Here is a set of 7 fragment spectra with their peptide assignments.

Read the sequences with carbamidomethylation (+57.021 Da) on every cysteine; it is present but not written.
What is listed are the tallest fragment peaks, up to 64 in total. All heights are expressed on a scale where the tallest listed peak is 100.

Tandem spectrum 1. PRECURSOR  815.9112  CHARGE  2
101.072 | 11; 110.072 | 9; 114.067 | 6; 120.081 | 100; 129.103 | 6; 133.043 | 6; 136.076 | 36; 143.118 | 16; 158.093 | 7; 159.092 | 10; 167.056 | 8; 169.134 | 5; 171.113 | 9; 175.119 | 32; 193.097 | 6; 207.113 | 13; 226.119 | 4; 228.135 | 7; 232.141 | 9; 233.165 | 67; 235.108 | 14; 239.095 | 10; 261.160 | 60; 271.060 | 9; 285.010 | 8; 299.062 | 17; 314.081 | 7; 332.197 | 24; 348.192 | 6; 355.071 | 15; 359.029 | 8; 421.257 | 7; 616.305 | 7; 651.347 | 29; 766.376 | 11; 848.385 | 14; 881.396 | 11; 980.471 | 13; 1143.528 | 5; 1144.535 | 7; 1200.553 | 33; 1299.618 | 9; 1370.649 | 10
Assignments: 120.08 -> imm F; 136.08 -> imm Y; 143.12 -> internal AV-CO; 158.09 -> y1-NH3; 171.11 -> internal AV; 175.12 -> y1; 228.14 -> internal AVG; 233.17 -> a2; 261.16 -> b2; 332.20 -> b3; 421.26 -> y3; 651.35 -> b6; 766.38 -> y6; 881.40 -> y7; 980.47 -> b9; 1143.53 -> y9; 1144.54 -> y9 iso1; 1200.55 -> y10; 1299.62 -> y11; 1370.65 -> y12
Top candidate: FIAVGYVDDTEFVR
Confidence: 99%
Chemical formula: C76H111N17O23 | Order not fixed by the main ion series: F1-I2, T10-E11, F12-V13

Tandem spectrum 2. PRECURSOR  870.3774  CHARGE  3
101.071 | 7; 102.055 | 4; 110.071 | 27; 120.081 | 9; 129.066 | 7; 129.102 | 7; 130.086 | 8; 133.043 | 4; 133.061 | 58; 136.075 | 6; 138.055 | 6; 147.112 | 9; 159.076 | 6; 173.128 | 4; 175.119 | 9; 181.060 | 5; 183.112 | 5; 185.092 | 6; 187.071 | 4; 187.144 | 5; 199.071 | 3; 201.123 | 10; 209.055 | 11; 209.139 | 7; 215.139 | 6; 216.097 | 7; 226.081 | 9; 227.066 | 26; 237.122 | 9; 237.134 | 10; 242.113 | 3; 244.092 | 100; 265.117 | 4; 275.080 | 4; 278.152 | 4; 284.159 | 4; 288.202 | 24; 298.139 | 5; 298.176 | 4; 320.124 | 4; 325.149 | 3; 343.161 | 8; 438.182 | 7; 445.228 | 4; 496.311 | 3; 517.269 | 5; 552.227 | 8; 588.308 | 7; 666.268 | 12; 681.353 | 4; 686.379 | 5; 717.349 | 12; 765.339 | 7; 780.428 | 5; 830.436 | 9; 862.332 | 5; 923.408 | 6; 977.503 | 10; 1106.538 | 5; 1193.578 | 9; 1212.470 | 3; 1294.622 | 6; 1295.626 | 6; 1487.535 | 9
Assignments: 101.07 -> imm Q; 102.06 -> imm E; 110.07 -> imm H; 129.10 -> y1-H2O; 130.09 -> y1-NH3; 133.04 -> imm C(cam); 147.11 -> y1; 159.08 -> internal GT; 173.13 -> internal VT-CO; 183.11 -> internal VT-H2O; 187.07 -> internal EG; 187.14 -> internal TL-CO; 201.12 -> internal VT; 209.14 -> internal VH-CO; 215.14 -> internal TL; 216.10 -> a2; 226.08 -> b2-H2O; 227.07 -> b2-NH3; 237.13 -> internal VH; 244.09 -> b2; 275.08 -> internal NC; 278.15 -> y2; 325.15 -> b3-H2O; 343.16 -> b3; 438.18 -> y3; 445.23 -> internal TTLE; 552.23 -> y4; 666.27 -> y5; 765.34 -> y6; 862.33 -> y14++; 923.41 -> y8; 1212.47 -> y10; 1487.54 -> y12
Top candidate: DQVTTLEVHVCDCEGTVNNCMK
Confidence: 99%
Chemical formula: C103H169N31O40S4 | Protein: Cadherin-1 (Cdh1, Q9R0T4) | Location: 680-701 | Order not fixed by the main ion series: D1-Q2, T4-V8, H9-V10, C11-D12, C13-E14, G15-T16

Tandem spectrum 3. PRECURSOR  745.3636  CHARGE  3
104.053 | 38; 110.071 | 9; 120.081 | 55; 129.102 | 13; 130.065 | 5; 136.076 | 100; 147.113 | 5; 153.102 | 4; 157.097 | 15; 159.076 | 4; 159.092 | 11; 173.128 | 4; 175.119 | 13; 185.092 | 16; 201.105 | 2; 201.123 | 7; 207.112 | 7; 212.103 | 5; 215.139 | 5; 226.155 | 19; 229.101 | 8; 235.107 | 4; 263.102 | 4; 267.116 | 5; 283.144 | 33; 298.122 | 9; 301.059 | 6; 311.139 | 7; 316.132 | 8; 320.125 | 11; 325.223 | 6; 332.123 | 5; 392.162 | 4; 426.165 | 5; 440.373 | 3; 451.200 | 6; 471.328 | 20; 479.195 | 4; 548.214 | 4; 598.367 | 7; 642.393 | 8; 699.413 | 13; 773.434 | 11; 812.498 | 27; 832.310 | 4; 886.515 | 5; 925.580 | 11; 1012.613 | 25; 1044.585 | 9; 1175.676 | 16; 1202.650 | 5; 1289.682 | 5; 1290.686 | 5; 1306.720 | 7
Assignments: 104.05 -> imm M; 120.08 -> imm F; 129.10 -> y1-H2O; 136.08 -> imm Y; 147.11 -> y1; 159.08 -> internal SA; 173.13 -> internal LS-CO; 201.12 -> internal LS; 207.11 -> internal SF-CO; 212.10 -> internal NP; 226.16 -> internal PK; 235.11 -> internal SF; 263.10 -> internal FD; 283.14 -> a2; 311.14 -> b2; 320.13 -> internal FGD; 325.22 -> internal PKV; 426.17 -> b3; 471.33 -> y4; 642.39 -> y6; 773.43 -> y7; 832.31 -> b7; 886.52 -> y8; 1044.59 -> y10; 1202.65 -> y12; 1289.68 -> y13; 1290.69 -> y13 iso1
Top candidate: YFDSFGDLSSASAIMGNPKVK
Confidence: 99%
Chemical formula: C100H152N24O32S | Order not fixed by the main ion series: Y1-F2, S4-D7, S10-A11, S12-A13, G16-N17, P18-V20

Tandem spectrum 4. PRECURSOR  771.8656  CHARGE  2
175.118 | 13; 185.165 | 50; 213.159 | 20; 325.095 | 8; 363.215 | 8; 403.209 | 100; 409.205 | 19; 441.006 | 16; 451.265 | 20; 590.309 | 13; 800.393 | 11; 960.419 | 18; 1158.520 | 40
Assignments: 175.12 -> y1; 185.17 -> a2; 213.16 -> b2; 451.27 -> y3; 800.39 -> y6; 960.42 -> y7; 1158.52 -> y9
Top candidate: VLGDPTCFSDYIR
Confidence: 99%
Chemical formula: C68H103N17O22S | Protein: Interleukin-4 receptor subunit alpha (Il4r, Q63257) | Location: 28-40 | Order not fixed by the main ion series: V1-L2, G3-D4, P5-T6, F8-D10, Y11-I12

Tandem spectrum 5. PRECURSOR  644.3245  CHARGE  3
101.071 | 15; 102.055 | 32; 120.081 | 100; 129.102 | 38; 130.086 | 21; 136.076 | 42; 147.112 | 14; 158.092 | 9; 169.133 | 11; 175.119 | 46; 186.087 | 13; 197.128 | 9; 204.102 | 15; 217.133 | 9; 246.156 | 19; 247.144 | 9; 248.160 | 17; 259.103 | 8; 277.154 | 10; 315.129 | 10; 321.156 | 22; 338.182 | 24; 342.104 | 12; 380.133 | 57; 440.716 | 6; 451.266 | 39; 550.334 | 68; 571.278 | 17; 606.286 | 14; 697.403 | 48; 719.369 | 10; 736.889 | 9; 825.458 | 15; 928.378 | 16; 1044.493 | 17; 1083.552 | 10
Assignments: 101.07 -> imm Q; 102.06 -> imm E; 120.08 -> imm F; 136.08 -> imm Y; 158.09 -> y1-NH3; 175.12 -> y1; 186.09 -> internal NA; 247.14 -> internal FV; 259.10 -> internal SGN; 277.15 -> internal LY; 315.13 -> internal NAE; 321.16 -> y2-NH3; 338.18 -> y2; 451.27 -> y3; 550.33 -> y4; 606.29 -> b5; 697.40 -> y5; 719.37 -> b6; 825.46 -> y6; 1083.55 -> y9
Top candidate: KYNAELESGNQFVLYR
Confidence: 99%
Chemical formula: C87H131N23O27 | Order not fixed by the main ion series: K1-E5, S8-N10

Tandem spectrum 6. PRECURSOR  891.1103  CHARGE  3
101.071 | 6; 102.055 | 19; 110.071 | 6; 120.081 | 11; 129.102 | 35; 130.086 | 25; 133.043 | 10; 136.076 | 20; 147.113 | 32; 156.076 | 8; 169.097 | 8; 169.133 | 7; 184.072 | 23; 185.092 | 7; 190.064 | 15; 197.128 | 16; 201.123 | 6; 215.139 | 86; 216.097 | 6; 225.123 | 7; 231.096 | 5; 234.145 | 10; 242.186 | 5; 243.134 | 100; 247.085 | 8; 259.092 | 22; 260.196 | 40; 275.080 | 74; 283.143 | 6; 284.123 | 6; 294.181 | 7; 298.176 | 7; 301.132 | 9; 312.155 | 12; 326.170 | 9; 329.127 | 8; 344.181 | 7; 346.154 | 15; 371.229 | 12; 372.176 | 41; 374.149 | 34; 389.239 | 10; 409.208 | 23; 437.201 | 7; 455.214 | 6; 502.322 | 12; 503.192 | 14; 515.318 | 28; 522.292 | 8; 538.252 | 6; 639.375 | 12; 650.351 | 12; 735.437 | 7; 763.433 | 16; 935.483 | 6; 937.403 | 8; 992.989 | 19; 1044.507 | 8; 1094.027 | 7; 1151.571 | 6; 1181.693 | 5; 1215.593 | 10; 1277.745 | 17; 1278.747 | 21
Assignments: 102.06 -> imm E; 120.08 -> imm F; 129.10 -> y1-H2O; 130.09 -> y1-NH3; 133.04 -> imm C(cam); 136.08 -> imm Y; 147.11 -> y1; 201.12 -> internal LS; 215.14 -> a2; 225.12 -> b2-H2O; 231.10 -> internal EE-CO; 242.19 -> y2-H2O; 243.13 -> b2; 259.09 -> internal EE; 260.20 -> y2; 344.18 -> a3; 371.23 -> y3-H2O; 372.18 -> b3; 389.24 -> y3; 502.32 -> y4; 935.48 -> y8; 992.99 -> y16++; 1094.03 -> y18++
Top candidate: IEELTTPYFRDEELSCSVLELK
Confidence: 90%
Chemical formula: C118H187N27O41S | Protein: Serine protease inhibitor A3M (Serpina3m, Q63556) | Location: 237-258 | Order not fixed by the main ion series: I1-E2, P7-L14, S15-V18

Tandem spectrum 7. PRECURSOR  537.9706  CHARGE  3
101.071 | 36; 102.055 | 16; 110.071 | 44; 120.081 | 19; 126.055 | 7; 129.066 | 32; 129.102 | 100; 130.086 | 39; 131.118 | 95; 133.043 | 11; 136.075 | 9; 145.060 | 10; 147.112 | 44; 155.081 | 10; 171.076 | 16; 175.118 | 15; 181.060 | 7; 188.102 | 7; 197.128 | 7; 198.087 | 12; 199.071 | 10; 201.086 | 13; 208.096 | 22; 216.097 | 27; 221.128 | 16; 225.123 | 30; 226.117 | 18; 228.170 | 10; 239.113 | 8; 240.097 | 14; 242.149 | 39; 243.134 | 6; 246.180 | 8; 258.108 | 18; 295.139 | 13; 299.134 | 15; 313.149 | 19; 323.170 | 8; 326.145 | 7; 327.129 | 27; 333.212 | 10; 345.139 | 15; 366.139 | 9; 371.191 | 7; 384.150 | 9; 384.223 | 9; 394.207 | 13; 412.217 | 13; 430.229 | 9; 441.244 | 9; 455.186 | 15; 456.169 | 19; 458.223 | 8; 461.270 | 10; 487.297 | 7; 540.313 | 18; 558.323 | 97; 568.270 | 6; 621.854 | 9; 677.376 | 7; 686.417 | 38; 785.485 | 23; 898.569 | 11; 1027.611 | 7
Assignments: 101.07 -> imm Q; 102.06 -> imm E; 129.10 -> y1-H2O; 130.09 -> y1-NH3; 147.11 -> y1; 198.09 -> internal SGA-H2O; 216.10 -> internal SGA; 225.12 -> b2-NH3; 226.12 -> internal PGA; 228.17 -> y2-H2O; 240.10 -> internal GAE-H2O; 242.15 -> b2; 246.18 -> y2; 258.11 -> internal GAE; 313.15 -> internal PGAS; 333.21 -> y3; 345.14 -> internal SGAE; 371.19 -> internal GAEL; 412.22 -> internal PGASV; 461.27 -> y5; 540.31 -> y6-H2O; 558.32 -> y6; 568.27 -> b6-NH3; 621.85 -> y13++; 677.38 -> y14-NH3++; 686.42 -> y7; 785.49 -> y8; 898.57 -> y9; 1027.61 -> y10
Top candidate: LQQSGAELVKPGASVK
Confidence: 99%
Chemical formula: C70H122N20O23 | Order not fixed by the main ion series: L1-Q2, S4-A6, G12-A13

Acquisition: Sample from Rattus norvegicus. The study defines the protein composition of scent marks deposited by female rats and compares it with voided urine and clitoral gland extracts to identify the tissue origin of scent proteins. Samples come from Brown Norway and Wistar Han laboratory females and from wild-caught females, and were analysed by label-free quantitative proteomics. Protease used: trypsin.